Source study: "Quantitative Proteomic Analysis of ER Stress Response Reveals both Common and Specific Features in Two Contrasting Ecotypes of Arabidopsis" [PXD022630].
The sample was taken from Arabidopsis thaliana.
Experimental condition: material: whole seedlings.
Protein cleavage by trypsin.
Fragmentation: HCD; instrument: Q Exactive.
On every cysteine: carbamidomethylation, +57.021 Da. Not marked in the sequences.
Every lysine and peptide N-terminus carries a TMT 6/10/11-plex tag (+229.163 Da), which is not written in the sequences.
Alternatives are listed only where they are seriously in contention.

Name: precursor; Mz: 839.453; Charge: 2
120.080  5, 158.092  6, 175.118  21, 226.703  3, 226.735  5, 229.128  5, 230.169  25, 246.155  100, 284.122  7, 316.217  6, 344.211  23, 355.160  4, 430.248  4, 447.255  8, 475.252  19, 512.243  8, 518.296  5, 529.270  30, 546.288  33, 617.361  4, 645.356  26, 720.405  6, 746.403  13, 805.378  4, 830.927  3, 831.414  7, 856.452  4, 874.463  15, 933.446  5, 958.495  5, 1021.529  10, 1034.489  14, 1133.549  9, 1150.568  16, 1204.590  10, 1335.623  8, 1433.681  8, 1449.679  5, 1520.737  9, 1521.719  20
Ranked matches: {"AELTQADVVYSPR": "good"}
PTMs: only the fixed ones; Elemental formula: C71[13C]4H121N18[15N]O24; Theoretical neutral mass: 1676.8936 Da; Matched intensity: 13%; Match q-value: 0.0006
Explained peaks: 158.092 [y1-NH3], 175.118 [y1], 230.169 [cleaved tag], 430.248 [b2], 720.405 [y6], 830.927 [prec-NH3++], 958.495 [b7]